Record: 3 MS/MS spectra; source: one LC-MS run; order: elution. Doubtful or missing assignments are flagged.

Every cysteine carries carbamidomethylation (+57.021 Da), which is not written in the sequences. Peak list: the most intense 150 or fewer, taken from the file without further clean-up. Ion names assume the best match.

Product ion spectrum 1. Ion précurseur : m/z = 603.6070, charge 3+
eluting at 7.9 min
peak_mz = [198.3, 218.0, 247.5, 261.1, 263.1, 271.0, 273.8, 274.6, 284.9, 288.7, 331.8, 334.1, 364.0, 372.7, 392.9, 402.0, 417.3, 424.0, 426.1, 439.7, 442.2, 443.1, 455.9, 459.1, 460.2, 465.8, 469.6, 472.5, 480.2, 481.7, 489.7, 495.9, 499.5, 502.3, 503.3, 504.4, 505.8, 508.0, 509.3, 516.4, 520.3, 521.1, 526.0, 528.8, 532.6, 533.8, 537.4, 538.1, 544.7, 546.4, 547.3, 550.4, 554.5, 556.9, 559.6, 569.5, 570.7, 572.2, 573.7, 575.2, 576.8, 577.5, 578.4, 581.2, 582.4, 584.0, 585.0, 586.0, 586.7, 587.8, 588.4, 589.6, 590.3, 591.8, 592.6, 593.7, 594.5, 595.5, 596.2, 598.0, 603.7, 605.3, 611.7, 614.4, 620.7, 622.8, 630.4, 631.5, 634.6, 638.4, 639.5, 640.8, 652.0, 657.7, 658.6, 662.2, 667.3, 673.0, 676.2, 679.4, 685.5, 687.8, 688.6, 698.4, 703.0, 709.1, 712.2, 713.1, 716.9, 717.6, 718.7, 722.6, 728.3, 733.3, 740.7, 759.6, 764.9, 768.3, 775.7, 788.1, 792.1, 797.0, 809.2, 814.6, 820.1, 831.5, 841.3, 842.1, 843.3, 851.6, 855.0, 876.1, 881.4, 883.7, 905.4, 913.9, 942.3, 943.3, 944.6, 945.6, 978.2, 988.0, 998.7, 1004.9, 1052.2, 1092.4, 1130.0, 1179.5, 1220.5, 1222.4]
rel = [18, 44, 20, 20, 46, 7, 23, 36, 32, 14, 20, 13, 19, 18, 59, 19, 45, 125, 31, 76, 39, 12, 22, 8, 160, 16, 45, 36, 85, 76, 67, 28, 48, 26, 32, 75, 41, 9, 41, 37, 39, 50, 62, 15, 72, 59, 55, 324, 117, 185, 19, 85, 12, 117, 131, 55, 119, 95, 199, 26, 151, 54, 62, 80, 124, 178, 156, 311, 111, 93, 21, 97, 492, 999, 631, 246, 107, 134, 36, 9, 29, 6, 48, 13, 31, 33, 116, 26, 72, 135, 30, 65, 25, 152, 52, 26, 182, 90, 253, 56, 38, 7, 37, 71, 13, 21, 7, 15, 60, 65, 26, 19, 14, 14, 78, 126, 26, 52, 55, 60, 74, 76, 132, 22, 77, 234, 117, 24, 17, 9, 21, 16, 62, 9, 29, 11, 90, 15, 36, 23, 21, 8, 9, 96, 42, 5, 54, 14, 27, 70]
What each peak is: 590.3: b10 2+, 538.1: b9-H2O 2+ or b9-NH3 2+, 676.2: b12 2+, 831.5: y8, 460.2: b4, 809.2: b15-H2O 2+, 759.6: b14-H2O 2+, 841.3: y15 2+, 630.4: y6, 480.2: y9 2+, 717.6: y7, 631.5: y6 isotope, 718.7: y7 isotope, 588.4: b5
Candidate: KAEMQDM(ox)QNSGNGQVR 0.75 / KAEM(ox)QDMQNSGNGQVR 0.25
The site of the modification is ambiguous.
From protein: Large ribosomal subunit assembly factor BipA (bipA, A0A2T5IRC9)
Organism: Trichococcus patagoniensis

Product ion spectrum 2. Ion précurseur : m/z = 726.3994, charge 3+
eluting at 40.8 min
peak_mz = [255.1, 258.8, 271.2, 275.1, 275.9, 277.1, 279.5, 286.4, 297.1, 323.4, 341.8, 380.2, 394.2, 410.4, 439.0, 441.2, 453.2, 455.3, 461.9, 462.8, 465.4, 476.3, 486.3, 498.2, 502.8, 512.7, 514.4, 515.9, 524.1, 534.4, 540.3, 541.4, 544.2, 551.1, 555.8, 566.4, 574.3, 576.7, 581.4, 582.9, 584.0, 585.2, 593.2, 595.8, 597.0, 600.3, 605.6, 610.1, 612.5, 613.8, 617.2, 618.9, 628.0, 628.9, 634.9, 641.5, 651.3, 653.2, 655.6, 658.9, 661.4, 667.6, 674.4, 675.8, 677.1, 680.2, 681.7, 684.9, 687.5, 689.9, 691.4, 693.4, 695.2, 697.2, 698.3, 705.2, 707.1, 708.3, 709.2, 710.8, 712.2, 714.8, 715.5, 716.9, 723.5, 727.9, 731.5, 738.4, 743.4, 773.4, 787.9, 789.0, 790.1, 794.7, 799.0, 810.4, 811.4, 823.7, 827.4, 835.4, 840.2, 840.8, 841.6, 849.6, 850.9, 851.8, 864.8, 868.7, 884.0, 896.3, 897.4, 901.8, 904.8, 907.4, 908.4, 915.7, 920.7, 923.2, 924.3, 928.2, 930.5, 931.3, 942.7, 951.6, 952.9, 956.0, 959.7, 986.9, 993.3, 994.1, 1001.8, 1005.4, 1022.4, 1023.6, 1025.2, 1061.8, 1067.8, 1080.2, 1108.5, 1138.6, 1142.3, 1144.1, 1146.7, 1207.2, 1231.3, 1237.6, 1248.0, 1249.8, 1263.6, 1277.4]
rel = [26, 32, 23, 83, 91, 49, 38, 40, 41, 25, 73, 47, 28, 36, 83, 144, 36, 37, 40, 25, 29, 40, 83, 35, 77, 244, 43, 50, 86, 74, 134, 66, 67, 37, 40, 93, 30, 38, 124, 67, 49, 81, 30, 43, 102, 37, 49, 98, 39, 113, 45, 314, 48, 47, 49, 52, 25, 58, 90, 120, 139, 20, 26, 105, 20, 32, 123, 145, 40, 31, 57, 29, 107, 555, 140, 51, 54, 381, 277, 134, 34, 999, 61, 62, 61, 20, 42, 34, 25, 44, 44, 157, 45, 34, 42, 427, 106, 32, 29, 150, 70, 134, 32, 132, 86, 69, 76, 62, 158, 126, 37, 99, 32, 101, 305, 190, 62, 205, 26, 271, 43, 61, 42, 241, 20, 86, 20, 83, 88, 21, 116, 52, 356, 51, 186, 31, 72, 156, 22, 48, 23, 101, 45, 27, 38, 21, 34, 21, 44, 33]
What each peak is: 697.2: b7-H2O, 810.4: y7, 1022.4: y9, 618.9: b13-H2O 2+, 908.4: y18 2+, 512.7: b11-H2O 2+, 951.6: y19 2+, 923.2: y8, 1025.2: y20 2+, 884.0: b18-H2O 2+, 684.9: b14 2+, 698.3: b7-H2O isotope, 849.6: b17 2+, 896.3: b9-H2O, 581.4: y5, 658.9: y13-H2O 2+, 1001.8: b20 2+, 695.2: y6, 811.4: y7 isotope, 275.9: b2, 486.3: b10 2+, 585.2: b6-NH3, 1263.6: y12, 924.3: y8 isotope
Candidate: QFSPAAIKAGAIVIDNTSAFR 0.99
Modified residues: none
Chemical formula: C98H157N27O29
Precursor mass error: +5.7 ppm
From protein: Aspartate-semialdehyde dehydrogenase (asd, A0A2T5IRF1)
Organism: Trichococcus patagoniensis

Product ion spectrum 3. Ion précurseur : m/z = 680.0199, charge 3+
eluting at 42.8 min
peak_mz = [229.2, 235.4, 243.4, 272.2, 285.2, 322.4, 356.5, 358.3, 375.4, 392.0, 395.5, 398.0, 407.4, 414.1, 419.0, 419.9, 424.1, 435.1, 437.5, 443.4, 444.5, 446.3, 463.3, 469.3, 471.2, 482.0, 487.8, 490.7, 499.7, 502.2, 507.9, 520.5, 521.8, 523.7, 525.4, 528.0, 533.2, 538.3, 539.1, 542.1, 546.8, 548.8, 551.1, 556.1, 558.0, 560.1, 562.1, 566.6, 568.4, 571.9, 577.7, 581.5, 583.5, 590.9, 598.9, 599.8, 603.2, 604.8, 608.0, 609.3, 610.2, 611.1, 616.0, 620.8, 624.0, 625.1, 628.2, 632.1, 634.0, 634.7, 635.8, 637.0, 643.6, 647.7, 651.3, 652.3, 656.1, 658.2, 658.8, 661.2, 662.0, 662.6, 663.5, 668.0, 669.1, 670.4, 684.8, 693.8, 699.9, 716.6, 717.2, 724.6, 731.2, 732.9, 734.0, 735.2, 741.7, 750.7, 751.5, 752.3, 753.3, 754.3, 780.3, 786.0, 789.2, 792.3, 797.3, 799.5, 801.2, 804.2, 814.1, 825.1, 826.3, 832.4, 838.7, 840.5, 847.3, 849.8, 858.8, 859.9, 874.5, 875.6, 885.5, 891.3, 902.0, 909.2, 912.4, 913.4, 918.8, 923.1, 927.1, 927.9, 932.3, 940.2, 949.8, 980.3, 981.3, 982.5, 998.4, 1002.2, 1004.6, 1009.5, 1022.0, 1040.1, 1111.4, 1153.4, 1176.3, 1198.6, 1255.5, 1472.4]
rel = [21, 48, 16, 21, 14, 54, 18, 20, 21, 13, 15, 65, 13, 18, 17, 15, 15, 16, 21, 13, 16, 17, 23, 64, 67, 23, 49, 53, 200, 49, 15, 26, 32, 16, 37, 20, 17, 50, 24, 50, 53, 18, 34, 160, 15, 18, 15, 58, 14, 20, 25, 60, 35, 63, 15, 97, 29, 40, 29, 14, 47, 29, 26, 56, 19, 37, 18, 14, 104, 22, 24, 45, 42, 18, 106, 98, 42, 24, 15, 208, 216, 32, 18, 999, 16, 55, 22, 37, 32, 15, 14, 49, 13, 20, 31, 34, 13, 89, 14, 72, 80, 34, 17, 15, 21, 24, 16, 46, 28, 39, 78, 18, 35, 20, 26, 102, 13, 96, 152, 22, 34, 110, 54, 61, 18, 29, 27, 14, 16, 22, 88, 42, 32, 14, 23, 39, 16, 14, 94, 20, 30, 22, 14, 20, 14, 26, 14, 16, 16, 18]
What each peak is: 661.2: y12-H2O 2+, 499.7: b9 2+, 556.1: b10 2+, 858.8: b16 2+, 840.5: y7 or y15 2+, 599.8: b11 2+, 849.8: b16-H2O 2+, 998.4: b9, 750.7: b14 2+, 927.1: y8, 753.3: y6, 471.2: b4, 670.4: y12 2+, 885.5: b8, 538.3: y4, 693.8: b13 2+, 754.3: y6 isotope, 735.2: y6-H2O
Candidate: QTKIDIDALLSSTNTDFR 0.98
Modified residues: none
Chemical formula: C87H144N24O32
Precursor mass error: +0.0 ppm
From protein: Pyruvate dehydrogenase E1 component subunit alpha (C8U37_101217, A0A2T5IRE5)
Organism: Trichococcus patagoniensis

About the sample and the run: Species sampled: Trichococcus patagoniensis. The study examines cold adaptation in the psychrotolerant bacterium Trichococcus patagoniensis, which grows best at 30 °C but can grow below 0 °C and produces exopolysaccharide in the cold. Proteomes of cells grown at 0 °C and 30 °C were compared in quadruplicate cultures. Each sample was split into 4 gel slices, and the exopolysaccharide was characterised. Experimental condition: strain: DSM 18806T; material: cells; treatment: growth at 30 °C; extract: French press lysate, in-gel tryptic digest; fraction: gel slice c. Cleaved with trypsin. Fragment spectra were generated by CID and measured on LTQ Orbitrap. Expect fragment mass errors of up to 0.5 m/z.